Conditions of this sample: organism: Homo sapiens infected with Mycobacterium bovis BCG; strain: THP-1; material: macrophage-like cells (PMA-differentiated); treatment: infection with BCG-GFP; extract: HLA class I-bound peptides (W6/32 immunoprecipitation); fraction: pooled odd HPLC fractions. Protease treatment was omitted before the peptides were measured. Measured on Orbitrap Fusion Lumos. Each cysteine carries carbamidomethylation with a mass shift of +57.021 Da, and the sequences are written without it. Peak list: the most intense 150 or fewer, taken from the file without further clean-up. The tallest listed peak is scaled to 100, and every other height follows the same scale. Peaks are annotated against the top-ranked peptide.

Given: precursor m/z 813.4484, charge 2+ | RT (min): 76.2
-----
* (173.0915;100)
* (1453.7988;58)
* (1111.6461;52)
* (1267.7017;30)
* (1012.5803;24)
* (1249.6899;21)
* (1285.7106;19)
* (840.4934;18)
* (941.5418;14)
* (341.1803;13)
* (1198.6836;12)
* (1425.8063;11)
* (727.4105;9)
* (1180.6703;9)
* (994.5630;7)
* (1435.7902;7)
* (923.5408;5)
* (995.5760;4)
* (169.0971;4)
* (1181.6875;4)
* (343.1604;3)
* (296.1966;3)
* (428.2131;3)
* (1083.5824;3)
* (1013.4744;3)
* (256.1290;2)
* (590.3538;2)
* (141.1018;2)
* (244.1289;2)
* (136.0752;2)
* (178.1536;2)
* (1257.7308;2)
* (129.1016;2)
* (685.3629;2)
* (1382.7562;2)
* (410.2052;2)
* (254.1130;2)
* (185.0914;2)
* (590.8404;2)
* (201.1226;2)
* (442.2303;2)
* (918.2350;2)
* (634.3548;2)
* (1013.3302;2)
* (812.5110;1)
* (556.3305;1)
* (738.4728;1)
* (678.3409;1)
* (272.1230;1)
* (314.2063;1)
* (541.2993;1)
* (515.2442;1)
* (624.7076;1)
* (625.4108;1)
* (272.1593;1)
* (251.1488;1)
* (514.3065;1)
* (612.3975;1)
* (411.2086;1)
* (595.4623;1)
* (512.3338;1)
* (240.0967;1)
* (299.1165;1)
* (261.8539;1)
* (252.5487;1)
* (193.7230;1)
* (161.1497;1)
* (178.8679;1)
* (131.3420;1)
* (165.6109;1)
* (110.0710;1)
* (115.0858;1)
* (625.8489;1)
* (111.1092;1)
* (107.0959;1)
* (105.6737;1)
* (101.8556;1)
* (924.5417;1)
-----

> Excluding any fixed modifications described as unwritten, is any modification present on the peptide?
The answer is no.

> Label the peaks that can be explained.
y2 at 173.0915; y3 at 244.1289; y4 at 341.1803; y5 at 428.2131; y6 at 515.2442; b2 at 201.1226; b3 at 314.2063; b5 at 590.3538; b6 at 727.4105; b7 at 840.4934; b8 at 941.5418; b9 at 1012.5803; b10 at 1111.6461; b10^2 at 556.3305; b11 at 1198.6836; b12 at 1285.7106; b13 at 1382.7562; b14 at 1453.7988; y5-18 at 410.2052; b3-18 at 296.1966; b9-18 at 994.5630; b11-18 at 1180.6703; b11-18^2 at 590.8404; b12-18 at 1267.7017; b12-18^2 at 634.3548; b14-18 at 1435.7902; a14 at 1425.8063; internal-PA-28 at 141.1018; internal-PA at 169.0971; internal-SP at 185.0914; internal-HL at 251.1488; internal-SSP-18 at 254.1130; internal-SPA at 256.1290; internal-SSP at 272.1230; internal-TAV at 272.1593; internal-SSPA at 343.1604; imm(H) at 110.0710; imm(Y) at 136.0752; y5-18 isotope at 411.2086

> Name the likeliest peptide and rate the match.
LSLLYHLTAVSSPAPG 99%

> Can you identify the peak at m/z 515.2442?
You are looking at y6 at m/z 515.2442, which corresponds to the last 6 residues (SSPAPG), charge 1+.

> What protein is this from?
IgG receptor FcRn large subunit p51 (FCGRT, P55899, Homo sapiens), residues 28 to 43.

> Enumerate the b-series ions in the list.
b2, b3, b5, b6, b7, b8, b9, b10, b11, b12, b13 and b14.